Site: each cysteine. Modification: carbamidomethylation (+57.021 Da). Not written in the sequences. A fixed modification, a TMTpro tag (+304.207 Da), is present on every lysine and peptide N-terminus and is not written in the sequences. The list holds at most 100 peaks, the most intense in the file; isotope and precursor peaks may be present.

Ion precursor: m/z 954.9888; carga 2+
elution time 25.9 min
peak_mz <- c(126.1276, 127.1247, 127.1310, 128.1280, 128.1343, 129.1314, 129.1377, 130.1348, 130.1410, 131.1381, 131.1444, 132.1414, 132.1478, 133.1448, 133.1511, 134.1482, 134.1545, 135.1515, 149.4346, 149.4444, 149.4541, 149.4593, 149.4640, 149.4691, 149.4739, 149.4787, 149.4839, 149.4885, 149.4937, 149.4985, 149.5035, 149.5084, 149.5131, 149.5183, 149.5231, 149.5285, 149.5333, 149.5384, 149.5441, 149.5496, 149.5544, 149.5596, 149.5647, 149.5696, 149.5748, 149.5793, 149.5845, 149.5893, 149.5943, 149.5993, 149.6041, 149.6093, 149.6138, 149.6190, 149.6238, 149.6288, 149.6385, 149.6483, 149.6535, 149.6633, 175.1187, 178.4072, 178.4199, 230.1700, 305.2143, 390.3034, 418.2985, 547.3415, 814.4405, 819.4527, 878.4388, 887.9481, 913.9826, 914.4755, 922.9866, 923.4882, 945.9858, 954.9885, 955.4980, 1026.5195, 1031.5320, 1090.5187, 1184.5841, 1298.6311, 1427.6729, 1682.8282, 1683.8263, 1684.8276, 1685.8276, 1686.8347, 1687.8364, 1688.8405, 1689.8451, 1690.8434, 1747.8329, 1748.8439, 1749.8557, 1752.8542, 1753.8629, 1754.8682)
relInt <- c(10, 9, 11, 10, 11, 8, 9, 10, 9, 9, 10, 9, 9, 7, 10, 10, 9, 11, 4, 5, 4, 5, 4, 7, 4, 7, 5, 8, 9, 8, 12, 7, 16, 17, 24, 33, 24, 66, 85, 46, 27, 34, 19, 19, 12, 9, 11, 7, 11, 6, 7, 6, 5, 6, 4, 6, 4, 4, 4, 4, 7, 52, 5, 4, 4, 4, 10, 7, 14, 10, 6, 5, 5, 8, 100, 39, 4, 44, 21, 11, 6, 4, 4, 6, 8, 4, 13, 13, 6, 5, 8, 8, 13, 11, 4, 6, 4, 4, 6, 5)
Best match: LENGTPDTAAM[Oxidation]ALER (0.45)
Precursor neutral mass: 1907.963 Da
Marked peaks: 922.9866 [parent-CH4SO++], 954.9885 [parent++], 923.4882 [parent-CH4SO++ M+1], 955.4980 [parent++ M+1], 814.4405 [y8-CH4SO], 128.1343 [tag reporter], 127.1310 [tag reporter], 135.1515 [tag reporter], 1026.5195 [y10-CH4SO], 130.1348 [tag reporter], 819.4527 [b5], 131.1444 [tag reporter], 418.2985 [b1], 128.1280 [tag reporter], 134.1482 [tag reporter], 126.1276 [tag reporter], 133.1511 [tag reporter], 132.1414 [tag reporter], 127.1247 [tag reporter], 131.1381 [tag reporter], 130.1410 [tag reporter], 129.1377 [tag reporter], 132.1478 [tag reporter], 134.1545 [tag reporter], 1427.6729 [y14-CH4SO], 129.1314 [tag reporter], 175.1187 [y1], 547.3415 [b2], 133.1448 [tag reporter], 878.4388 [y8], 1298.6311 [y13-CH4SO], 1031.5320 [b7], 945.9858 [parent-H2O++], 1090.5187 [y10], 305.2143 [intact tag], 390.3034 [a1], 1184.5841 [y12-CH4SO]

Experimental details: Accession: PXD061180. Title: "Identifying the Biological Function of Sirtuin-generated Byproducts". The sample is from Homo sapiens. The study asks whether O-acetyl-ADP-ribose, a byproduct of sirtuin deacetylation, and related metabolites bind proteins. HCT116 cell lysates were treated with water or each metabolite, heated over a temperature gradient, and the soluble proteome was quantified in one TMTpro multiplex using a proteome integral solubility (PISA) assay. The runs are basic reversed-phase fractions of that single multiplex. Experimental condition: strain: HCT116; material: cell lysate; extract: soluble fraction after 48-58 °C heat gradient; multiplexed treatments: water control, O-acetyl-ADP-ribose, ADP-ribose, nicotinamide, NAD, AMP (1 mM each). The peptides come from proteins digested with trypsin. The instrument in this experiment was Orbitrap Fusion Lumos; ions were fragmented by HCD.